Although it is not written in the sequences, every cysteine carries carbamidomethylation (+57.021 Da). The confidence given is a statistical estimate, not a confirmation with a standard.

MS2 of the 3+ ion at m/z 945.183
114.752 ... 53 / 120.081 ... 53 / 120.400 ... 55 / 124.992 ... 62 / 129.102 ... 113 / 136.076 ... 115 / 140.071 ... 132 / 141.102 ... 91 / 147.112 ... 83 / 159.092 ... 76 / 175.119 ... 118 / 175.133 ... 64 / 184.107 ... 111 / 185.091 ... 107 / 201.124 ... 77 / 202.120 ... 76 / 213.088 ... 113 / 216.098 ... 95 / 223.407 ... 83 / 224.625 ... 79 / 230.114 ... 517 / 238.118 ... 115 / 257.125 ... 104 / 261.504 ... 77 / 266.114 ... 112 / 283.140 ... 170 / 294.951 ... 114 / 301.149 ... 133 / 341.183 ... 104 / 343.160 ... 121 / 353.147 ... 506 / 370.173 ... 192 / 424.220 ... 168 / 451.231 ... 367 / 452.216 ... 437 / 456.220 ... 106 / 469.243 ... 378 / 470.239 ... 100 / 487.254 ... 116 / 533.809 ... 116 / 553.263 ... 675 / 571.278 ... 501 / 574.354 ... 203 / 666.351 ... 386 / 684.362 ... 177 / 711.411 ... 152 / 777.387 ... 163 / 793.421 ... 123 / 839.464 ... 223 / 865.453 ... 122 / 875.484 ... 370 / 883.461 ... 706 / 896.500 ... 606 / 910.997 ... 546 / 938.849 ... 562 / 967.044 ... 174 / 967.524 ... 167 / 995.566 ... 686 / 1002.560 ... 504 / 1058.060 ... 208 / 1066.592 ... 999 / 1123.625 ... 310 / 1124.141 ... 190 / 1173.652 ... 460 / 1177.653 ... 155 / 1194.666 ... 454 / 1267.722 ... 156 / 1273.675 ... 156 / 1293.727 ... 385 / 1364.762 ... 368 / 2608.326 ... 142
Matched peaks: 147.11 (y1 +K), 574.35 (y5), 711.41 (y6 +H), 896.50 (y8 +NA), 995.57 (y9 +V), 1066.59 (y10 +A), 533.81 (y10++), 1194.67 (y11 +Q), 1293.73 (y12 +V), 1364.76 (y13 +A), 839.46 (y16++ +QNA), 967.04 (y19++ +IAA), 1002.56 (y20++ +A), 1173.65 (y23++ +TLQ), 230.11 (b2 +QT), 301.15 (b3 +A), 487.25 (b5 +SV), 129.10 (y1-H2O), 1177.65 (y11-NH3), 1058.06 (y21-NH3++), 213.09 (b2-NH3), 283.14 (b3-H2O), 370.17 (b4-H2O), 469.24 (b5-H2O), 571.28 (b6-NH3), 684.36 (b7-NH3), 883.46 (b9-NH3), 202.12 (a2), 938.85 (parent-H2O+++), 201.12 (internal-VT), 257.13 (internal-NAA)
Best hit: QTASVTLQAIAAQNAAVQAVNAHSNILK via the M+1 peak
Confidence: 85%
Runners-up: none
Chemical formula: C121H206N38O40
Intensity explained: 58%
Bonds covered: 15 of 27
Taxon: Homo sapiens
Neutral mass: 2832.527 Da (M+1 peak)
Stretches of unproven order: Q1-T2, S4-V5, T6-Q8, I10-A12, Q13-A15, N21-A22, S24-L27

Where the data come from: The specimen is from Homo sapiens. For digestion, trypsin was used. The spectra were recorded with HCD fragmentation.